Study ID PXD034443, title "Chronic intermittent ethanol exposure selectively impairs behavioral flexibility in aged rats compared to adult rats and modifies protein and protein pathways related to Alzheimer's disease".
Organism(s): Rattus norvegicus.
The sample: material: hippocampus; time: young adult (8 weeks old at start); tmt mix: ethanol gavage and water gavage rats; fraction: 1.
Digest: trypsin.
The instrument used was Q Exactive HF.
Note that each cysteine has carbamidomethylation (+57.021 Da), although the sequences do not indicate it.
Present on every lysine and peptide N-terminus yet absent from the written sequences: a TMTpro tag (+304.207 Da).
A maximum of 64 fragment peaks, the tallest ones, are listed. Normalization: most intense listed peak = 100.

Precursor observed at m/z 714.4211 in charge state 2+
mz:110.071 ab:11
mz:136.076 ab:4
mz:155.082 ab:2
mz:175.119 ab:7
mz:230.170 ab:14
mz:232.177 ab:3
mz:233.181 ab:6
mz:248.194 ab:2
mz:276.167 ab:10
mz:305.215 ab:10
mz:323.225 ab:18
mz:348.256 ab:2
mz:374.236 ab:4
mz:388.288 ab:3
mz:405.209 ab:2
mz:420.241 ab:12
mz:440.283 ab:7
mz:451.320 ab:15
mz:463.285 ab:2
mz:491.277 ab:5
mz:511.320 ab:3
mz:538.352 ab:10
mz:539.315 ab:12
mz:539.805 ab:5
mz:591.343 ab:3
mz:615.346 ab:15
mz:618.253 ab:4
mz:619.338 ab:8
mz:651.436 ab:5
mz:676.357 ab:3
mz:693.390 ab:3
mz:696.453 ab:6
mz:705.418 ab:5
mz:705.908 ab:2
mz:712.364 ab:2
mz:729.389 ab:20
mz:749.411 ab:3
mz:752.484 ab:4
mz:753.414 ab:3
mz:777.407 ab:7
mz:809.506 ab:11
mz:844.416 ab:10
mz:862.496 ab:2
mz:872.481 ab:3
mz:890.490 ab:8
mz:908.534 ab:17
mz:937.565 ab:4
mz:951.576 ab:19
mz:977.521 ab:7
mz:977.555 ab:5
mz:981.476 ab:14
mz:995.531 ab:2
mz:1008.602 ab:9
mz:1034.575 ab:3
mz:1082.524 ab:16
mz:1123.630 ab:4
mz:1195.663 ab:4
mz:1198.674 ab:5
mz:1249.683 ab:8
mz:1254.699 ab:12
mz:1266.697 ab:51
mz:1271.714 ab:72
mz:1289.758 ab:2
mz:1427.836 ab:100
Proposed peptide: DAQGTLSK - 99%
Modifications: only the fixed ones | Elemental formula: C49[13C]14H108N12[15N]4O20 | Calculated monoisotopic mass: 1426.8277 Da | Error: -0.0 ppm | Share of listed intensity explained: 36% | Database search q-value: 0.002 | Species: Rattus norvegicus
Peak identities: intact tag at 305.215, b1 at 420.241, y1 at 451.320, a2 at 463.285, b2 at 491.277, y2 at 538.352, a3 at 591.343, b3 at 619.338, y3 at 651.436, b4 at 676.357, prec-H2O^2 at 705.418, prec-NH3^2 at 705.908, a5 at 749.411, y4 at 752.484, b5 at 777.407, y5 at 809.506, a6 at 862.496, b6-H2O at 872.481, b6 at 890.490, y6 at 937.565, b7 at 977.521, y7 at 1008.602, prec at 1427.836